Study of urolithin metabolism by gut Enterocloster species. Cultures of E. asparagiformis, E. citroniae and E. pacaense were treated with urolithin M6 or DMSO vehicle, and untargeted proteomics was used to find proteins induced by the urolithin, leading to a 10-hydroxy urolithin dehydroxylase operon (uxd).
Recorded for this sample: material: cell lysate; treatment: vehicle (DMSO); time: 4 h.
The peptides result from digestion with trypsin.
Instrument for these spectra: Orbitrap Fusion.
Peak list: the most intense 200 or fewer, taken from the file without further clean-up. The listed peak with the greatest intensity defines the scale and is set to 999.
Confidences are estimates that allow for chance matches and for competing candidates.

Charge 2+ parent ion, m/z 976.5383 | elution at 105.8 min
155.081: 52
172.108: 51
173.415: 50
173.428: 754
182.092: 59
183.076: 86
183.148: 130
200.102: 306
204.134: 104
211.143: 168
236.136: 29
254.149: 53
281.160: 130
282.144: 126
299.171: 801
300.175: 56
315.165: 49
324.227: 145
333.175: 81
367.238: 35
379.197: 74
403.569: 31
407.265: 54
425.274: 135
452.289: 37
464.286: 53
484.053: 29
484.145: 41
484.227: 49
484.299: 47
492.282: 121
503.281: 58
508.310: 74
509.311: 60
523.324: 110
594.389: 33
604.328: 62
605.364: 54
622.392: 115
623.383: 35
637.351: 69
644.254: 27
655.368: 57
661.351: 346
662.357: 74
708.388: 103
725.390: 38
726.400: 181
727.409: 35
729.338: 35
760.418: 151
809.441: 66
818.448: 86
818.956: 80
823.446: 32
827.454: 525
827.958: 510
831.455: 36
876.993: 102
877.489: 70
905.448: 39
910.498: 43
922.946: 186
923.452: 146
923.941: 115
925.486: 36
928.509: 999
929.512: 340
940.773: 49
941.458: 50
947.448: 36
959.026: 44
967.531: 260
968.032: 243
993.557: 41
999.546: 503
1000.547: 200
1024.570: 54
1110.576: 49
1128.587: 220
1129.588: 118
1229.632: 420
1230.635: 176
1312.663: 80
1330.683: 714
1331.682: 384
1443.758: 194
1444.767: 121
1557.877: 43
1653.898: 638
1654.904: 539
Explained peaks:
* 204.134 = y2 +GK
* 333.175 = y3 +E
* 503.281 = y5 +GI
* 604.328 = y6 +T
* 661.351 = y7 +G
* 760.418 = y8 +V
* 831.455 = y9 +A
* 928.509 = y10 +P
* 999.546 = y11 +A
* 1128.587 = y12 +E
* 1229.632 = y13 +T
* 1330.683 = y14 +T
* 1443.758 = y15 +L
* 1653.898 = y17 +PL
* 827.454 = y17++
* 876.993 = y18++ +V
* 200.102 = b2 +QA
* 299.171 = b3 +V
* 622.392 = b6 +PLL
* 1024.570 = b10
* 315.165 = y3-H2O
* 910.498 = y10-H2O
* 1110.576 = y12-H2O
* 1312.663 = y14-H2O
* 818.448 = y17-H2O++
* 182.092 = b2-H2O
* 183.076 = b2-NH3
* 281.160 = b3-H2O
* 282.144 = b3-NH3
* 379.197 = b4-NH3
* 492.282 = b5-NH3
* 605.364 = b6-NH3
* 172.108 = a2
* 967.531 = p-H2O++
* 183.148 = PL-CO internal
* 211.143 = PL internal
* 324.227 = PLL internal
* 425.274 = PLLT internal
* 655.368 = PLLTTE internal
* 300.175 = b3 13C
* 662.357 = y7 13C
* 818.956 = y17-H2O++ 13C
* 827.958 = y17++ 13C
* 877.489 = y18++ 13C
* 929.512 = y10 13C
* 968.032 = p-H2O++ 13C
* 1000.547 = y11 13C
* 1129.588 = y12 13C
* 1230.635 = y13 13C
* 1331.682 = y14 13C
* 1444.767 = y15 13C
* 1654.904 = y17 13C
Top candidate: QAVPLLTTEAPAVGTGIEGK (very high, 99%)
PTMs: none; Elemental formula: C86H146N22O29; Bonds covered: 15 of 19; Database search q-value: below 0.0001; Protein: DNA-directed RNA polymerase (rpoB, C0D8B7); Protein positions: 660-679